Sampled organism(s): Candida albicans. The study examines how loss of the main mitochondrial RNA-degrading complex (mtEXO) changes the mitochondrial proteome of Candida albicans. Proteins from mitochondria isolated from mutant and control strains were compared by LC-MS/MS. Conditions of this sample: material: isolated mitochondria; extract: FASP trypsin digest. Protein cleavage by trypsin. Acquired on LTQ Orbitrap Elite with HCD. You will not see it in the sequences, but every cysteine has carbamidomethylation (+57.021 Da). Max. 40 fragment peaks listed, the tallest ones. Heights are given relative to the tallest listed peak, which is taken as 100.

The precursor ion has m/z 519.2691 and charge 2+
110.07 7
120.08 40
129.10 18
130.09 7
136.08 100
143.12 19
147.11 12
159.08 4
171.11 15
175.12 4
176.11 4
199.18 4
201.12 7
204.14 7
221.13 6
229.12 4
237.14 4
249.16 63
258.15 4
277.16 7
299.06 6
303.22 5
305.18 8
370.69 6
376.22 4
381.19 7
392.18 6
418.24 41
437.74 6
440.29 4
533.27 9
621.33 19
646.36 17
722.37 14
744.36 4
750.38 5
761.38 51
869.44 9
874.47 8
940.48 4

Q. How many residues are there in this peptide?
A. 8 residues in total.

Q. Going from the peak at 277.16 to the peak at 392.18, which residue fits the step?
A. The spacing comes out at 115.02. That corresponds to aspartate (D), residue mass 115.03.

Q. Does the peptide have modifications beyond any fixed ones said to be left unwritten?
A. No modification to report.

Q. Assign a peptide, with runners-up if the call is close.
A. YIDLDKRD (near certain)

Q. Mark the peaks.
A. 136.08 immonium Y, 201.12 internal ID-CO, 229.12 internal ID, 249.16 a2, 277.16 b2, 381.19 y6++, 392.18 b3, 418.24 y3, 437.74 y7++, 533.27 y4, 646.36 y5, 744.36 y6-NH3, 761.38 y6, 874.47 y7

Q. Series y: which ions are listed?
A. y3, y4, y5, y6 and y7.

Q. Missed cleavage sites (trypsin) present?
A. No cut occurred after K6 and R7, so the count is 2.